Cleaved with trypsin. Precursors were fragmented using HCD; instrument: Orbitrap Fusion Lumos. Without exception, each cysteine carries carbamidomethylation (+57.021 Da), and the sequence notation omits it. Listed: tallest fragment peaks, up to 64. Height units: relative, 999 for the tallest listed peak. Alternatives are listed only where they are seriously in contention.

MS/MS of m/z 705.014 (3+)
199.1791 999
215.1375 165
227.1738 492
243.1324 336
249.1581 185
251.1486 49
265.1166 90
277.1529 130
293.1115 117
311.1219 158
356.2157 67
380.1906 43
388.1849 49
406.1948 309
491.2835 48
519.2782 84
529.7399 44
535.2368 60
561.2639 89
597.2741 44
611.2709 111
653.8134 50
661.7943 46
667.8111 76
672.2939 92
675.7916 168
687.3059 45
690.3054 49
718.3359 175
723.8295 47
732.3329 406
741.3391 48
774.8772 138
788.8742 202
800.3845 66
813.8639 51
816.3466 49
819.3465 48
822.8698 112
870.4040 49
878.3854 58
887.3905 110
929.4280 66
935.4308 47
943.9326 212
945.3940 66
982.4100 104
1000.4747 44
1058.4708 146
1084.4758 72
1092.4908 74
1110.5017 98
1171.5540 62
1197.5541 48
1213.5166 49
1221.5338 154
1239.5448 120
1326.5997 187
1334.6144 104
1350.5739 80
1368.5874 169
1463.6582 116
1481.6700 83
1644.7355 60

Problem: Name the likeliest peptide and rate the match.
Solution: LLLEYLEEKYEEHLYE
Assignment confidence: very high

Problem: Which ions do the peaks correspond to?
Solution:
a2 199.18
b2 227.17
y11-H2O++ 732.33
int LE 243.13
y3-H2O 406.19
y14++ 943.93
int YL-CO 249.16
y10 1368.59
y10-H2O++ 675.79
int LE-CO 215.14
y2 311.12
y9-H2O 1221.53
int YL 277.15
y9 1239.54
y2-H2O 293.11
y11-H2O 1463.66
y12++ 822.87
y9-H2O++ 611.27
y13++ 887.39
y7 982.41
y8 1110.50
y5-H2O 672.29
y4 561.26
int LLEY 519.28
y11 1481.67
y10-H2O 1350.57
y8-H2O 1092.49
int LLE 356.22
y12 1644.74
int EYLE 535.24
y13-H2O++ 878.39
y12-H2O++ 813.86
int HL 251.15
y5 690.31
y11++ 741.34
y6 819.35
y15++ 1000.47
int EHL 380.19

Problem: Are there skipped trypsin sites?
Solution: Total missed: 1 (after K9).

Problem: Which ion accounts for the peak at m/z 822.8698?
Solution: m/z 822.8698 is y12++: the last 12 residues (YLEEKYEEHLYE), charge 2+.